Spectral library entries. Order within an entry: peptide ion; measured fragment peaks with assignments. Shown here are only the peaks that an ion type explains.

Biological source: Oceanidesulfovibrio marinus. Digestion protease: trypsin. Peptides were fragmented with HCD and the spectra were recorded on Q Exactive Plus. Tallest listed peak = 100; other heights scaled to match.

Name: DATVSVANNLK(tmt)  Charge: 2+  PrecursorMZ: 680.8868
159.08 9 a2
187.07 22 b2
187.11 13 internal VS
230.17 32 cleaved tag
270.11 88 b3-18
288.12 56 b3
369.18 39 b4-18
376.28 81 y1
456.21 25 b5-18
474.22 10 b5
489.36 36 y2
603.40 31 y3
717.45 47 y4
771.46 14 y5-17
788.48 100 y5
887.55 23 y6
957.56 11 y7-17
974.58 55 y7
Est. probability: 99%